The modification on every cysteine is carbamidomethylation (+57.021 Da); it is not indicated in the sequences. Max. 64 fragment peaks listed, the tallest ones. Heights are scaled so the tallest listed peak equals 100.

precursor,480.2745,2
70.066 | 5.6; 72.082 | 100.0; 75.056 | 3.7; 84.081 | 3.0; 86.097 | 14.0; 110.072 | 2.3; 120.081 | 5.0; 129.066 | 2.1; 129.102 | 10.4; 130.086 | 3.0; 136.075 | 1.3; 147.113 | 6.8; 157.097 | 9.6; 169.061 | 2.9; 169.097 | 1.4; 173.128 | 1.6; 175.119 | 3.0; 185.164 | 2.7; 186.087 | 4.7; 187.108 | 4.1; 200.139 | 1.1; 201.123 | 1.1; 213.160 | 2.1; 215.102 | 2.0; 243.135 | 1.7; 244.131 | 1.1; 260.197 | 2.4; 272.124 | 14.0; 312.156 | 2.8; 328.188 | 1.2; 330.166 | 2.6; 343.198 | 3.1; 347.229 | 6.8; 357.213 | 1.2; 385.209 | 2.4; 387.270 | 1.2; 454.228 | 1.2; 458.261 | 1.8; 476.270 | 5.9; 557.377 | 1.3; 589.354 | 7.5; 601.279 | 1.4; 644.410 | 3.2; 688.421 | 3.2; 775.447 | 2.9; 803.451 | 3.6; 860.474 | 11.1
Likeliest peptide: VGDVIESIK, probability 99%
Molecular formula: C42H74N10O15
Mass error: +1.0 ppm
Explained intensity: 82%
Cleavages seen: 8 of 8
Observed mass: 958.534 Da
Stretches of unproven order: none
Labelled peaks: 147.113 y1 | 260.197 y2 | 347.229 y3 | 476.270 y4 | 589.354 y5 | 688.421 y6 | 803.451 y7 | 860.474 y8 | 157.097 b2 | 272.124 b3 | 130.086 y1-NH3 | 458.261 y4-H2O | 129.102 a2 | 244.131 a3 | 173.128 int(SI-CO) | 185.164 int(VI-CO) | 187.108 int(DV-CO) | 201.123 int(SI) | 213.160 int(VI) | 215.102 int(DV) | 243.135 int(IE) | 312.156 int(IES-H2O) | 328.188 int(DVI) | 330.166 int(IES) | 385.209 int(GDVI) | 72.082 V immonium | 84.081 K-NH3 immonium | 86.097 L/I immonium

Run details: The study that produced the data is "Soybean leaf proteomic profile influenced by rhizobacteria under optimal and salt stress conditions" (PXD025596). The material is from Glycine max. The peptides result from digestion with trypsin. Instrument: Q Exactive HF.